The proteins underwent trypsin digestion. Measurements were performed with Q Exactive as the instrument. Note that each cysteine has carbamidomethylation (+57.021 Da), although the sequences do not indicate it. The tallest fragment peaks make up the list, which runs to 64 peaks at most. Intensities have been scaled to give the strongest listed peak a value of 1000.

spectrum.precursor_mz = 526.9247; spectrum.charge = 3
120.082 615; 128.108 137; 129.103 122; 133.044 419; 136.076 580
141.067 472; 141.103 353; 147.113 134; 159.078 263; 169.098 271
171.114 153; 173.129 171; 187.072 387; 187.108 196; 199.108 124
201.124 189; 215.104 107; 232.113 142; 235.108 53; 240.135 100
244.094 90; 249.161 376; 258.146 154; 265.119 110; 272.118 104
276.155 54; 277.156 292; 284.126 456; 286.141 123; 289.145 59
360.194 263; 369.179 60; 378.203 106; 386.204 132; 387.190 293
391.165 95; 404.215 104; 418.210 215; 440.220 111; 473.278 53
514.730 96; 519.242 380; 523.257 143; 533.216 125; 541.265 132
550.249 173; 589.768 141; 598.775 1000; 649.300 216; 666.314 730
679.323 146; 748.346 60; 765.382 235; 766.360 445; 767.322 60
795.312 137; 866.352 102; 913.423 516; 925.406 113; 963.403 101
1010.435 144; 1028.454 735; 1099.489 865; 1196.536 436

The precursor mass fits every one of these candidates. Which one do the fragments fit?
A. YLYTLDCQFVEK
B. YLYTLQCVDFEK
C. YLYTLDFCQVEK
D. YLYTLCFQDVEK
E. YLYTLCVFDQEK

YLYTLCVFDQEK, choice E.

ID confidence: 0.99
Peak identities: F immonium (120.08) | y1-H2O (129.10) | C(cam) immonium (133.04) | Y immonium (136.08) | y1 (147.11) | a2 (249.16) | y2-H2O (258.15) | y2 (276.16) | b2 (277.16) | LYT-H2O internal (360.19) | LYT internal (378.20) | y3-H2O (386.20) | y3-NH3 (387.19) | FDQ internal (391.17) | y3 (404.22) | b3 (440.22) | y4 (519.24) | b4-H2O (523.26) | b4 (541.27) | y5 (666.31) | y6-NH3 (748.35) | y6 (765.38) | y7 (925.41)